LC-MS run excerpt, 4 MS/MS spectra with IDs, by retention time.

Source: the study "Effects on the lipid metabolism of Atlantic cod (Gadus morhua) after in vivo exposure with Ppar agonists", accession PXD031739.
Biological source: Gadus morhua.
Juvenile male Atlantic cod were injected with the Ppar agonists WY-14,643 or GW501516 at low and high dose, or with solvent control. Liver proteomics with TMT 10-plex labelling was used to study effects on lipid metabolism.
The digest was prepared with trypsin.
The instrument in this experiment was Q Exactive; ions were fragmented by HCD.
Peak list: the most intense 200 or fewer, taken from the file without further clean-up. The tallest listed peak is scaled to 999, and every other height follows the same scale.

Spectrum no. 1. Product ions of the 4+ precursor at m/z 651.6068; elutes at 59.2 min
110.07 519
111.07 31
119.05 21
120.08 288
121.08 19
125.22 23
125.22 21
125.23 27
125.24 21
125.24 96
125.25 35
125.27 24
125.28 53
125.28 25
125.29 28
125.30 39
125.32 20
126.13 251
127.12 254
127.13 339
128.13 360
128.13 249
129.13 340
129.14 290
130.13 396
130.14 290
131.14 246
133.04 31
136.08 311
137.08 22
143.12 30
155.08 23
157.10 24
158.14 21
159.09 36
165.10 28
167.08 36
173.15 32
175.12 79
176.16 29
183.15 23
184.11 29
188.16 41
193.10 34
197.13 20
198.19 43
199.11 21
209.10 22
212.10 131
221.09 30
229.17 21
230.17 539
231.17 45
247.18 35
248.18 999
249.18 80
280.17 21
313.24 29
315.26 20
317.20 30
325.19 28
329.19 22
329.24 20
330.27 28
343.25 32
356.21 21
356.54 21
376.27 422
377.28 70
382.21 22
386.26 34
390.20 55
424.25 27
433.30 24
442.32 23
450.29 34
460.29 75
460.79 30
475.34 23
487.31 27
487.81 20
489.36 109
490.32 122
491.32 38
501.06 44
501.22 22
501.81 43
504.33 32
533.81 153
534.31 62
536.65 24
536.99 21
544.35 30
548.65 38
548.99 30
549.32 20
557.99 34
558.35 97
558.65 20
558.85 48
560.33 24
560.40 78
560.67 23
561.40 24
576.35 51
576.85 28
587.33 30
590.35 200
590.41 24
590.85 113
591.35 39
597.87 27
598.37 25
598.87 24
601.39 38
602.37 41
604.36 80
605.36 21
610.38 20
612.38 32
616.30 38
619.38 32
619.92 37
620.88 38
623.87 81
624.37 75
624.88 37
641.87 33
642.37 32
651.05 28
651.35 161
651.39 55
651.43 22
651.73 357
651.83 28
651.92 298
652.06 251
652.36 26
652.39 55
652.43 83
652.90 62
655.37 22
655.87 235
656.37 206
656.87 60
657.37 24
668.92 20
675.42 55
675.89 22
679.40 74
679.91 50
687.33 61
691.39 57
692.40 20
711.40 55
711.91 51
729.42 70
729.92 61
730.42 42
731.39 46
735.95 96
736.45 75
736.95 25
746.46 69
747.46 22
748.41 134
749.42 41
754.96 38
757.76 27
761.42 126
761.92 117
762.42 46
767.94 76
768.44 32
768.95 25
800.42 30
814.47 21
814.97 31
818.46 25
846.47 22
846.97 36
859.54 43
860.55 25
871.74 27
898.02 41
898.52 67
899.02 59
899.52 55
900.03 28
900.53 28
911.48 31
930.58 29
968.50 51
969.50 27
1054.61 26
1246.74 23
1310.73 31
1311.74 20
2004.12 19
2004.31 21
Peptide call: [TMT6plex]-FK[TMT6plex]GQM[Oxidation]LMPNIGYGSNNK[TMT6plex] as its M+1 isotope - very strong
Peak identities:
m/z 230.17: tag ion
m/z 376.27: y1+
m/z 130.13: tag reporter
m/z 128.13: tag reporter
m/z 129.13: tag reporter
m/z 127.13: tag reporter
m/z 136.08: imm(Y)
m/z 130.14: tag reporter
m/z 129.14: tag reporter
m/z 120.08: imm(F)
m/z 127.12: tag reporter
m/z 126.13: tag reporter
m/z 128.13: tag reporter
m/z 131.14: tag reporter
m/z 655.87: b7++
m/z 656.37: b7++ isotope
m/z 590.35: b6++
m/z 533.81: b5++
m/z 748.41: y5+
m/z 761.42: b9++
m/z 490.32: y2+
m/z 761.92: b9++ isotope
m/z 590.85: b6++ isotope
m/z 604.36: y3+
m/z 460.29: b4++
m/z 377.28: y1+ isotope
m/z 534.31: b5++ isotope
m/z 656.87: b7++ 2nd isotope
m/z 691.39: y4+
m/z 968.50: y7+
m/z 731.39: y5-NH3+
m/z 762.42: b9++ 2nd isotope
m/z 231.17: tag ion isotope
m/z 749.42: y5+ isotope
m/z 591.35: b6++ 2nd isotope
m/z 491.32: y2+ isotope
m/z 846.97: b11++ isotope
m/z 1310.73: b7+
m/z 911.48: y6+
m/z 460.79: b4++ isotope
m/z 587.33: y3-NH3+
m/z 325.19: int PNI
m/z 969.50: y7+ isotope
m/z 657.37: b7++ 3rd isotope
m/z 1246.74: b7-CH4SO+
m/z 382.21: int PNIG
m/z 137.08: imm(Y) isotope
m/z 846.47: b11++
m/z 605.36: y3+ isotope
m/z 692.40: y4+ isotope
m/z 1311.74: b7+ isotope
m/z 121.08: imm(F) isotope

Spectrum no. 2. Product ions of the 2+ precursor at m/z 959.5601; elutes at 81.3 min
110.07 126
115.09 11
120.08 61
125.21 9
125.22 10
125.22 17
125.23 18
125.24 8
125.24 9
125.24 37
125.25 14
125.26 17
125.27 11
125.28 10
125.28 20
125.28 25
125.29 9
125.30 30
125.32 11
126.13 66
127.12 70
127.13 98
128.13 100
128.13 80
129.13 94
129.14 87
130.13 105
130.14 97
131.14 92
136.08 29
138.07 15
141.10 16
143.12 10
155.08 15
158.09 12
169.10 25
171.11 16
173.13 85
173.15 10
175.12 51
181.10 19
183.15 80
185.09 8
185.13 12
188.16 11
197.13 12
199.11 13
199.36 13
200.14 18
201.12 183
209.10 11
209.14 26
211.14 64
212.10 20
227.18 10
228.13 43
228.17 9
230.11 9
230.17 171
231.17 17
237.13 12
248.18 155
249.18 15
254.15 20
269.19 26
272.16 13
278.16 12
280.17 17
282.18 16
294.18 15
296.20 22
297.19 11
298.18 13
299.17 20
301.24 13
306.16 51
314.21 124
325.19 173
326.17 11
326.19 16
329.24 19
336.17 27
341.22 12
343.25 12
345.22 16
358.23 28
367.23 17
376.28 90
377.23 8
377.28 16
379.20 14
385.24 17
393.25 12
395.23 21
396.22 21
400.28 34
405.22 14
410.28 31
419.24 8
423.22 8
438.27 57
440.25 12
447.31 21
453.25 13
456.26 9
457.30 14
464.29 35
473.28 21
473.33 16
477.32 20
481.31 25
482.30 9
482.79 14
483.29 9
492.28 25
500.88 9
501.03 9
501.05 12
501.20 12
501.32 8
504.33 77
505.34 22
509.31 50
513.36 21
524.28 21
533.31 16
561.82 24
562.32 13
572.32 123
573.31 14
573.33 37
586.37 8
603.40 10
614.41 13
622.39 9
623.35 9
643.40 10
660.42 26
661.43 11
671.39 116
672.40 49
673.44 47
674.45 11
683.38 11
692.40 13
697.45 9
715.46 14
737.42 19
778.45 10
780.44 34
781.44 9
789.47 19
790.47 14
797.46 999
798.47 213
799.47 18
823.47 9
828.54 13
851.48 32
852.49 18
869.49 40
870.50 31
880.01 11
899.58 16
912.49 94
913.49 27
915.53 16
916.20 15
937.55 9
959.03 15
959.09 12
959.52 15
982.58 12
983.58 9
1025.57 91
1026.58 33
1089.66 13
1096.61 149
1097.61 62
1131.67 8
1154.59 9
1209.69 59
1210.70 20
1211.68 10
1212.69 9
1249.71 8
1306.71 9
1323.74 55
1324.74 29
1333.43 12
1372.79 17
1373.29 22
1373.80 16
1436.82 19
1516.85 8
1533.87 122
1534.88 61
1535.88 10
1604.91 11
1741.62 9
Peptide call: SLLAPLNLAIDPNIQAVR - very strong
Peak identities:
m/z 797.46: y7+
m/z 798.47: y7+ isotope
m/z 201.12: b2+
m/z 325.19: int PLN
m/z 1096.61: y10+
m/z 314.21: b3+
m/z 1533.87: y14+
m/z 130.13: tag reporter
m/z 128.13: tag reporter
m/z 127.13: tag reporter
m/z 130.14: tag reporter
m/z 912.49: y8+
m/z 129.13: tag reporter
m/z 131.14: tag reporter
m/z 1025.57: y9+
m/z 129.14: tag reporter
m/z 173.13: a2+
m/z 128.13: tag reporter
m/z 183.15: int PL-CO
m/z 127.12: tag reporter
m/z 126.13: tag reporter
m/z 211.14: int PL
m/z 1097.61: y10+ isotope
m/z 1534.88: y14+ isotope
m/z 1209.69: y11+
m/z 438.27: int PLNL
m/z 1323.74: y12+
m/z 175.12: y1+
m/z 509.31: int PLNLA
m/z 228.13: int LN
m/z 464.29: b5-H2O+
m/z 780.44: y7-NH3+
m/z 1026.58: y9+ isotope
m/z 1324.74: y12+ isotope
m/z 913.49: y8+ isotope
m/z 169.10: int AP
m/z 296.20: b3-H2O+
m/z 396.22: int APLN
m/z 473.28: y4+
m/z 524.28: int PNIQA
m/z 299.17: int NLA
m/z 1210.70: y11+ isotope
m/z 212.10: int PN
m/z 1436.82: y13+
m/z 200.14: int LN-CO
m/z 799.47: y7+ 2nd isotope
m/z 385.24: b4+
m/z 367.23: b4-H2O+
m/z 282.18: int LAP
m/z 345.22: y3+
m/z 141.10: int AP-CO
m/z 326.19: int PLN isotope
m/z 171.11: int AV
m/z 692.40: b7-NH3+
m/z 453.25: int PNIQ
m/z 185.13: int LA
m/z 341.22: int LNL
m/z 158.09: y1-NH3+
m/z 683.38: y6-NH3+
m/z 1604.91: y15+
m/z 326.17: int IDP
m/z 143.12: int AV-CO
m/z 1535.88: y14+ 2nd isotope
m/z 227.18: int LL
m/z 622.39: int PLNLAI
m/z 623.35: int PNIQAV
m/z 482.30: b5+
m/z 781.44: y7-NH3+ isotope
m/z 456.26: y4-NH3+
m/z 1306.71: y12-NH3+
m/z 586.37: y5+
m/z 1516.85: y14-NH3+

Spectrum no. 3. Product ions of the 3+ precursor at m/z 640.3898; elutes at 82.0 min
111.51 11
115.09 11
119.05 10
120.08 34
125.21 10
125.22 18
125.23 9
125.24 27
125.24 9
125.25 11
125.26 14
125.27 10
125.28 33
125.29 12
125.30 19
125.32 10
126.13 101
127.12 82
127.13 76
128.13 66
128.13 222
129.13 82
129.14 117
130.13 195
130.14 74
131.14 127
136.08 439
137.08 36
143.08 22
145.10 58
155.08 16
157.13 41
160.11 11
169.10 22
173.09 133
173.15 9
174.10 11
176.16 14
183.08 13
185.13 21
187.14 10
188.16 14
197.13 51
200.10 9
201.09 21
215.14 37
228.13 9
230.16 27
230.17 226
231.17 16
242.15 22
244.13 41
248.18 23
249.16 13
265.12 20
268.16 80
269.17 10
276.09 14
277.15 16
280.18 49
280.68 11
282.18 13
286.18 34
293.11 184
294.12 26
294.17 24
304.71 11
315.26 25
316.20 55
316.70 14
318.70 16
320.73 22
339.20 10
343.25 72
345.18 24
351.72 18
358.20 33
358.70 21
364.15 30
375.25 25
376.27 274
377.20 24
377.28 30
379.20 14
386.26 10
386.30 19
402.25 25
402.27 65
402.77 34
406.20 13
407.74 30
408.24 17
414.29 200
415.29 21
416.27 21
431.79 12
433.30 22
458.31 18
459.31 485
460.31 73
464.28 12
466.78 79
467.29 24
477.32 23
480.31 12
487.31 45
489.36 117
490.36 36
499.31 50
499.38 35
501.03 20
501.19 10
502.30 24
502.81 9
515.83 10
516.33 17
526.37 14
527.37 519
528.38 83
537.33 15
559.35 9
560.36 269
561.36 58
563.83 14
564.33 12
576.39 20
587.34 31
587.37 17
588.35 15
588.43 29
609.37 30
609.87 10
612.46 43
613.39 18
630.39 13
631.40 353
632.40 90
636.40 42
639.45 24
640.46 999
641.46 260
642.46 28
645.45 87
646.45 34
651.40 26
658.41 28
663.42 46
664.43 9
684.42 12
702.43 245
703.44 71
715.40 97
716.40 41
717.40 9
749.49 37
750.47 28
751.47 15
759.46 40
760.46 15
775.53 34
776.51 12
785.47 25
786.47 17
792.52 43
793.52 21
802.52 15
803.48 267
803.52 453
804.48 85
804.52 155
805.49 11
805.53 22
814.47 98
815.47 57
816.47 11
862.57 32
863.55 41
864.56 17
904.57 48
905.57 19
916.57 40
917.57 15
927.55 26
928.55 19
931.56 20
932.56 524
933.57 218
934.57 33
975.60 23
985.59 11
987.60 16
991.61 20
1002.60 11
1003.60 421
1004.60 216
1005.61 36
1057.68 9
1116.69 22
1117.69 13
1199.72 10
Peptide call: [TMT6plex]-M[Oxidation]PIQVIQAFGVLK[TMT6plex] as its M+1 isotope - strong
Peak identities:
m/z 376.27: y1+
m/z 230.17: tag ion
m/z 128.13: tag reporter
m/z 130.13: tag reporter
m/z 131.14: tag reporter
m/z 489.36: y2+
m/z 129.14: tag reporter
m/z 126.13: tag reporter
m/z 814.47: b5+
m/z 715.40: b4+
m/z 645.45: y4+
m/z 127.12: tag reporter
m/z 129.13: tag reporter
m/z 127.13: tag reporter
m/z 130.14: tag reporter
m/z 128.13: tag reporter
m/z 815.47: b5+ isotope
m/z 792.52: y5+
m/z 863.55: y6+
m/z 716.40: b4+ isotope
m/z 490.36: y2+ isotope
m/z 120.08: imm(F)
m/z 646.45: y4+ isotope
m/z 587.34: b3+
m/z 377.28: y1+ isotope
m/z 588.43: y3+
m/z 750.47: b5-CH4SO+
m/z 651.40: b4-CH4SO+
m/z 927.55: b6+
m/z 377.20: b1+
m/z 793.52: y5+ isotope
m/z 991.61: y7+
m/z 928.55: b6+ isotope
m/z 786.47: a5+
m/z 864.56: y6+ isotope
m/z 231.17: tag ion isotope
m/z 751.47: b5-CH4SO+ isotope
m/z 816.47: b5+ 2nd isotope
m/z 717.40: b4+ 2nd isotope

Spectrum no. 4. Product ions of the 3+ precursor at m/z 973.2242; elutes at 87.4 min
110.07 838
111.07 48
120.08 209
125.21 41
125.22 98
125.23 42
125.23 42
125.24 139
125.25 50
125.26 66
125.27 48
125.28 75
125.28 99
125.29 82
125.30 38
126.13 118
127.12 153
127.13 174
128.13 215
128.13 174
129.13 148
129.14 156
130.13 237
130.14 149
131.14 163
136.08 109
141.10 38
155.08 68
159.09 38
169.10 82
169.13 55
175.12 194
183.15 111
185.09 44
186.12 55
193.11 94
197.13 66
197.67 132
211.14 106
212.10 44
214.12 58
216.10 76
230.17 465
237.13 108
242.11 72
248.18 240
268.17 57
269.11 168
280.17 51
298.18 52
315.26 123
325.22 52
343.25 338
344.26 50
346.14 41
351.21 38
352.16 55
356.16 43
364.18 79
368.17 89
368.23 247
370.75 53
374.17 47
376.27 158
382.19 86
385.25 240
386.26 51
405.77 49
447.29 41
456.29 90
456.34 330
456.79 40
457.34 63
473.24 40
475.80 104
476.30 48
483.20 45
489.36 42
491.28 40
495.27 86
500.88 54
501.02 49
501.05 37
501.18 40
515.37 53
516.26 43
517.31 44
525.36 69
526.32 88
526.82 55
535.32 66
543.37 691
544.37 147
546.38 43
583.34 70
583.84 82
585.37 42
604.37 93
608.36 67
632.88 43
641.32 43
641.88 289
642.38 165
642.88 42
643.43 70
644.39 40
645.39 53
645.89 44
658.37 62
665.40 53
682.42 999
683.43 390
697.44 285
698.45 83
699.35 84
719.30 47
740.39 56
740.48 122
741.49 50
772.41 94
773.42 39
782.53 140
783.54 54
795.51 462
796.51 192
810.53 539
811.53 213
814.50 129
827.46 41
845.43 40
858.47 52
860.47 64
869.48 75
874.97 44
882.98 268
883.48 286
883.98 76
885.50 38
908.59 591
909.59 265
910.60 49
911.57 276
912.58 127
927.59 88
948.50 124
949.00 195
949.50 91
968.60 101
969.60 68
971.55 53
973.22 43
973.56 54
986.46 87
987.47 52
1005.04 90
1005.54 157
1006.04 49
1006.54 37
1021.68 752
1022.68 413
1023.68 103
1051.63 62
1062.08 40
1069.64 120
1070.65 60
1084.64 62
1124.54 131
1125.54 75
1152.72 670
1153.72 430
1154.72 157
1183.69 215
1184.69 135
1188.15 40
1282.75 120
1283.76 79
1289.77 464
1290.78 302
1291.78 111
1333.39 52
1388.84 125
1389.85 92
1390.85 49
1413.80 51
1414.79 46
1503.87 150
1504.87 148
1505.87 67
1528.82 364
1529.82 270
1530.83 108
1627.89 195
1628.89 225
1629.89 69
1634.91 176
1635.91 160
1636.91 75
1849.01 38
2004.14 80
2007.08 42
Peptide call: [TMT6plex]-LLSPGLTGTNVMDVHMLLLPSIPIR as its M+1 isotope - very strong
Peak identities:
m/z 682.42: y6+
m/z 110.07: imm(H)
m/z 1021.68: y9+
m/z 543.37: b3+
m/z 1152.72: y10+
m/z 908.59: y8+
m/z 810.53: b6+
m/z 230.17: tag ion
m/z 1289.77: y11+
m/z 795.51: y7+
m/z 1153.72: y10+ isotope
m/z 1022.68: y9+ isotope
m/z 683.43: y6+ isotope
m/z 1528.82: b13+
m/z 343.25: b1+
m/z 456.34: b2+
m/z 1290.78: y11+ isotope
m/z 883.48: b15++ isotope
m/z 697.44: b5+
m/z 911.57: b7+
m/z 1529.82: b13+ isotope
m/z 882.98: b15++
m/z 909.59: y8+ isotope
m/z 368.23: y3-NH3+
m/z 385.25: y3+
m/z 130.13: tag reporter
m/z 1628.89: b14+ isotope
m/z 128.13: tag reporter
m/z 1183.69: b10+
m/z 811.53: b6+ isotope
m/z 1627.89: b14+
m/z 949.00: b16++ isotope
m/z 175.12: y1+
m/z 796.51: y7+ isotope
m/z 1634.91: y14+
m/z 127.13: tag reporter
m/z 128.13: tag reporter
m/z 269.11: int HM
m/z 131.14: tag reporter
m/z 1635.91: y14+ isotope
m/z 1154.72: y10+ 2nd isotope
m/z 1005.54: b17++ isotope
m/z 129.14: tag reporter
m/z 127.12: tag reporter
m/z 1503.87: y13+
m/z 130.14: tag reporter
m/z 1504.87: y13+ isotope
m/z 129.13: tag reporter
m/z 544.37: b3+ isotope
m/z 782.53: a6+
m/z 1184.69: b10+ isotope
m/z 912.58: b7+ isotope
m/z 1388.84: y12+
m/z 948.50: b16++
m/z 315.26: a1+
m/z 1282.75: b11+
m/z 1069.64: b9+
m/z 126.13: tag reporter
m/z 1291.78: y11+ 2nd isotope
m/z 183.15: int LP-CO
m/z 1530.83: b13+ 2nd isotope
m/z 237.13: int VH
m/z 211.14: int LP
m/z 1023.68: y9+ 2nd isotope
m/z 968.60: b8+
m/z 1389.85: y12+ isotope
m/z 949.50: b16++ 2nd isotope
m/z 1005.04: b17++
m/z 368.17: int VHM
m/z 495.27: int HMLL
m/z 382.19: int HML
m/z 698.45: b5+ isotope
m/z 1283.76: b11+ isotope
m/z 216.10: int TN
m/z 883.98: b15++ 2nd isotope
m/z 1636.91: y14+ 2nd isotope
m/z 242.11: int SPG
m/z 1629.89: b14+ 2nd isotope
m/z 525.36: b3-H2O+
m/z 969.60: b8+ isotope
m/z 155.08: int PG
m/z 1505.87: y13+ 2nd isotope
m/z 457.34: b2+ isotope
m/z 1051.63: b9-H2O+
m/z 1070.65: b9+ isotope
m/z 214.12: int NV
m/z 268.17: int PGL
m/z 186.12: int NV-CO
m/z 352.16: int DVH
m/z 783.54: a6+ isotope
m/z 515.37: a3+
m/z 665.40: y6-NH3+
m/z 645.39: y11++
m/z 298.18: int LSP
m/z 280.17: int LSP-H2O
m/z 1413.80: b12+
m/z 386.26: y3+ isotope
m/z 344.26: b1+ isotope
m/z 1006.04: b17++ 2nd isotope
m/z 1390.85: y12+ 2nd isotope
m/z 910.60: y8+ 2nd isotope
m/z 111.07: imm(H) isotope
m/z 374.17: int TGTN
m/z 1414.79: b12+ isotope
m/z 483.20: int MDVH
m/z 185.09: int SP
m/z 645.89: y11++ isotope
m/z 585.37: y5+
m/z 346.14: int VMD
m/z 1006.54: b17++ 3rd isotope